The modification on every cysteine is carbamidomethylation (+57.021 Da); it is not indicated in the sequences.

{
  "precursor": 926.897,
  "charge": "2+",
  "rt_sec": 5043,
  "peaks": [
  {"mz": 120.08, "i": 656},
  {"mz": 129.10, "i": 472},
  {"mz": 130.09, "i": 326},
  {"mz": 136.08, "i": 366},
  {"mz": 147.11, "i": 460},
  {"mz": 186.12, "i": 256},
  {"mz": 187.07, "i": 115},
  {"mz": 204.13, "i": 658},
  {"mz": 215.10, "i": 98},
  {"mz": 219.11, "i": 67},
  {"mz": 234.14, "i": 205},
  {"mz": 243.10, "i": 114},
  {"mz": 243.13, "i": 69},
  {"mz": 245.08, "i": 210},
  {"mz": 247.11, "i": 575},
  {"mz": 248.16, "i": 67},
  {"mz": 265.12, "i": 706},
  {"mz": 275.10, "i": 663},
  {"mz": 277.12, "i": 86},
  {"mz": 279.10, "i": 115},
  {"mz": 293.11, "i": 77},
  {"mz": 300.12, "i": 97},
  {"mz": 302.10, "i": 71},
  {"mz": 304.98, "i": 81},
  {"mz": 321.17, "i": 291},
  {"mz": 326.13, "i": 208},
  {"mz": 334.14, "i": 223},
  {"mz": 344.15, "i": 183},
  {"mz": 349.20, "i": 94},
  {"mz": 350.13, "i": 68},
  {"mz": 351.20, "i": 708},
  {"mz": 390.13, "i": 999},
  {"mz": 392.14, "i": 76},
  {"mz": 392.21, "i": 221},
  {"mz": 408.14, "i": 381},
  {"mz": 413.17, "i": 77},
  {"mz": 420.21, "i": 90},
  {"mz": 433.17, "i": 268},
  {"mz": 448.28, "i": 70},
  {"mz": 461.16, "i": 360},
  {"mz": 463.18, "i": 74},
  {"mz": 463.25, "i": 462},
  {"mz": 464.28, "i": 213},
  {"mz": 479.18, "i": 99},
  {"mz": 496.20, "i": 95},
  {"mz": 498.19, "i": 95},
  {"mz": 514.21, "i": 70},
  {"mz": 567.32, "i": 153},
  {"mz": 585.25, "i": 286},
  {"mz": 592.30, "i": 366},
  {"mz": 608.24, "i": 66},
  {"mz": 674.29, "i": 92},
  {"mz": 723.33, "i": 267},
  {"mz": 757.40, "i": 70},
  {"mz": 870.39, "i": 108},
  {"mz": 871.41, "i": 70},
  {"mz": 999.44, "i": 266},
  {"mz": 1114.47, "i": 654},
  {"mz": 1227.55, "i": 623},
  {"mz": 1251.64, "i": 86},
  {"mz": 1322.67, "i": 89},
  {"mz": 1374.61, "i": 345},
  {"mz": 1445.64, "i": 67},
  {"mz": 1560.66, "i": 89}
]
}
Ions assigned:
- 390.13: b(3)-H2O+
- 265.12: a(2)+
- 275.10: b(2)-H2O+
- 120.08: immonium F
- 1114.47: y(10)+
- 1227.55: y(11)+
- 129.10: y(1)-H2O+
- 463.25: y(5)+
- 147.11: y(1)+
- 408.14: b(3)+
- 136.08: immonium Y
- 592.30: y(6)+
- 461.16: b(4)-H2O+
- 1374.61: y(12)+
- 130.09: y(1)-NH3+
- 321.17: y(3)+
- 723.33: y(7)+
- 999.44: y(9)+
- 334.14: int(DAF)
- 392.21: y(4)+
- 245.08: int(DE)
- 234.14: y(2)+
- 279.10: int(YD)
- 187.07: int(DA)
- 870.39: y(8)+
- 479.18: b(4)+
- 277.12: int(EF)
- 293.11: b(2)+
- 392.14: int(DEF)
- 350.13: int(YDA)
- 219.11: int(AF)
- 1445.64: y(13)+
- 608.24: b(5)-H2O+
Rank 1: EYDAFLDEFMEAASSK (confidence 0.99)
Modified residues: none; Theoretical neutral mass: 1851.7873 Da; Organism: Mus musculus

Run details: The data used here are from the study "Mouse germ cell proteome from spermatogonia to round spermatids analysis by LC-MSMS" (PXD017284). Species of origin: Mus musculus. Sample conditions: material: male germ cells; time: round spermatids; fraction: fraction 1. The peptides result from digestion with trypsin. For these measurements the instrument was Q Exactive HF and fragmentation was done by HCD.